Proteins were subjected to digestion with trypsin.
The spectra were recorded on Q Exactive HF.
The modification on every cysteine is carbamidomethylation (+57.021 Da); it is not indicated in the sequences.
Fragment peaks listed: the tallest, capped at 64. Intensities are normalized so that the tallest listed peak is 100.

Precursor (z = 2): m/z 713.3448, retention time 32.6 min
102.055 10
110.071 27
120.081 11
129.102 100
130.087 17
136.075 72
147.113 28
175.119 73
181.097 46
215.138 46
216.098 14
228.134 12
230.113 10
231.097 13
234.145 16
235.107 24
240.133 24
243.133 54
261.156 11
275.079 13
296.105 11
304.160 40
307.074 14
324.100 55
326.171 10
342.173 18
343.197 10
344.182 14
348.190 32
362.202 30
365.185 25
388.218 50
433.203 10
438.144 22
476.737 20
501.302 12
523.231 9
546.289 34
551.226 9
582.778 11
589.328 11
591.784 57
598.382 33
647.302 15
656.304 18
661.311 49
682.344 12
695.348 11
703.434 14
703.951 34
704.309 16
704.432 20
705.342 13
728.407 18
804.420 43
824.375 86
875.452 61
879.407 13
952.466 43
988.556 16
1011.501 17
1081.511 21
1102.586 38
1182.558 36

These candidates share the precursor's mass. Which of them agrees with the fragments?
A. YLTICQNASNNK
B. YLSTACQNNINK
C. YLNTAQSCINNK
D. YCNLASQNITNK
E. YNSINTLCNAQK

The peptide is YCNLASQNITNK (D). Matched fragment ions of the b and y series: 3 for A, 3 for B, 2 for C, 10 for D and 1 for E.

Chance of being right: 99%
Ions assigned: 129.102 = y1-H2O, 130.087 = y1-NH3, 136.075 = imm. Y, 147.113 = y1, 261.156 = y2, 296.105 = a2, 324.100 = b2, 362.202 = y3, 438.144 = b3, 523.231 = a4, 551.226 = b4, 589.328 = y5, 804.420 = y7, 875.452 = y8, 1102.586 = y10
Another precursor seems to contribute: LETEKYDLEER [z=2] - 175.119 = y1, 243.133 = b2, 304.160 = y2, 344.182 = b3, 433.203 = y3, 546.289 = y4, 661.311 = y5, 824.375 = y6, 879.407 = b7, 952.466 = y7, 1081.511 = y8, 1182.558 = y9